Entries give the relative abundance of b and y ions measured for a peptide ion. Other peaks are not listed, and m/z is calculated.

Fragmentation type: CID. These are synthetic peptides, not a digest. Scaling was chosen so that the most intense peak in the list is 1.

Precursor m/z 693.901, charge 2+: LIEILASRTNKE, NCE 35
227.175|0.100(b2) 276.155|0.040(y2) 356.218|0.180(b3) 367.693|0.030(y6++)
390.198|0.030(y3) 448.782|0.020(b8++) 459.754|0.060(y8++) 469.302|0.150(b4)
491.246|0.060(y4) 499.306|0.030(b9++) 516.296|0.090(y9++) 556.327|0.080(b10++)
580.817|0.240(y10++) 582.386|0.090(b5) 620.375|0.370(b11++) 637.359|0.210(y11++)
647.347|0.180(y5) 653.423|0.140(b6) 734.379|0.270(y6) 740.455|0.070(b7)
805.416|0.480(y7) 896.556|0.140(b8) 918.500|1.000(y8) 997.604|0.150(b9)
1031.584|0.120(y9) 1111.647|0.110(b10) 1160.627|0.150(y10) 1239.742|0.010(b11)

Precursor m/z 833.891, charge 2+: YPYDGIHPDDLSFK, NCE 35
261.123|0.050(b2) 294.181|0.070(y2) 381.213|0.090(y3) 411.206|0.020(y7++)
424.187|0.070(b3) 472.219|0.030(b8++) 479.735|0.080(y8++) 494.297|0.480(y4)
539.214|0.420(b4) 564.788|0.190(y10++) 587.246|0.080(b10++) 596.235|0.050(b5)
609.324|0.320(y5) 622.301|0.190(y11++) 643.788|0.080(b11++) 687.304|0.090(b12++)
703.833|0.900(y12++) 709.319|0.320(b6) 724.351|0.180(y6) 752.359|0.540(y13++)
760.838|0.190(b13++) 821.404|0.950(y7) 846.378|0.680(b7) 943.431|0.020(b8)
958.463|1.000(y8) 1058.458|0.200(b9) 1071.547|0.090(y9) 1128.568|0.730(y10)
1173.485|0.490(b10) 1243.595|0.360(y11) 1286.569|0.130(b11) 1373.601|0.130(b12)
1406.659|0.250(y12) 1503.711|0.030(y13) 1520.669|0.150(b13)

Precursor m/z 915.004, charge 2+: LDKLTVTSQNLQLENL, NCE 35
357.213|0.148(b3) 375.187|0.066(y3) 470.297|0.197(b4) 488.271|0.148(y4)
571.345|0.262(b5) 607.343|0.016(b11++) 616.330|0.246(y5) 670.413|0.951(b6)
671.372|0.246(b12++) 727.914|0.115(b13++) 729.414|0.115(y6) 771.461|0.524(b7)
792.436|0.328(b14++) 800.949|0.098(y14++) 843.457|0.164(y7) 849.457|0.688(b15++)
858.493|0.246(b8) 971.516|0.131(y8) 986.552|0.262(b9) 1058.548|0.394(y9)
1100.595|0.213(b10) 1159.595|1.000(y10) 1213.679|0.475(b11) 1258.664|0.295(y11)
1341.737|0.656(b12) 1359.711|0.164(y12) 1454.821|0.426(b13) 1472.796|0.066(y13)
1583.864|0.262(b14)

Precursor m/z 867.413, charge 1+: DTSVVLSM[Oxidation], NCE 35
253.085|0.040(y2) 366.169|0.400(y3) 403.182|0.080(b4) 465.238|0.380(y4)
502.251|0.420(b5) 564.306|0.060(y5) 615.335|1.000(b6) 651.338|0.100(y6)
702.367|0.650(b7) 752.386|0.060(y7)